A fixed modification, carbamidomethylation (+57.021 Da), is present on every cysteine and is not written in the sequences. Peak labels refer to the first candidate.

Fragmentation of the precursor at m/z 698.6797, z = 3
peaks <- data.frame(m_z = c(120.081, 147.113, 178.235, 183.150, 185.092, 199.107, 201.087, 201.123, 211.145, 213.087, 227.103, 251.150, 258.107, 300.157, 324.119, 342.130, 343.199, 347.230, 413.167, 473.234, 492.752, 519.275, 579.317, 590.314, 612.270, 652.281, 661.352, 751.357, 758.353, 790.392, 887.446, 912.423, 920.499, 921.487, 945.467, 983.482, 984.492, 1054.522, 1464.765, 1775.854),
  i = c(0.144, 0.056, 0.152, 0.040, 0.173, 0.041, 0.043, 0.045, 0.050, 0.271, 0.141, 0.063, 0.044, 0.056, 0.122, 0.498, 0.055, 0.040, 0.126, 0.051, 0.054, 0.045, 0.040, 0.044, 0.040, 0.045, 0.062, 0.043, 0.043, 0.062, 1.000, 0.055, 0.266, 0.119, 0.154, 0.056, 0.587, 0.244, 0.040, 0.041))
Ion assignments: 147.11 -> y1 +K, 347.23 -> y3 +SL, 519.28 -> y5 +GD, 590.31 -> y6 +A, 661.35 -> y7 +A, 790.39 -> y8 +E, 887.45 -> y9 +P, 300.16 -> b3 +IAD, 258.11 -> int ADA, 120.08 -> imm. F
Match: IADALTFSTSAEPEAAGDSLK [probable]
Mods: none; Elemental formula: C90H144N22O35; Calculated monoisotopic mass: 2093.0164 Da; Bond coverage: 8 of 20; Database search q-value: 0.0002; Protein: Ankyrin repeat and LEM domain-containing protein 2-like (LOC113499885, A0A7E5W6Y9); Position in protein: 454-474; Stretches of unproven order: I1-D3, A4-E12, G17-D18, S19-L20

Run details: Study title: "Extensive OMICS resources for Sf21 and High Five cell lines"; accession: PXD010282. Species in the dataset: Spodoptera frugiperda and Trichoplusia ni. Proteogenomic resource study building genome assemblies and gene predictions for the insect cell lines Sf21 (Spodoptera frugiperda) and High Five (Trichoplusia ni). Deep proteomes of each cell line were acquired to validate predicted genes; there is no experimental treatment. Cleavage enzyme: trypsin. Fragment m/z values are singly charged equivalents where a charge could be assigned, and as recorded otherwise.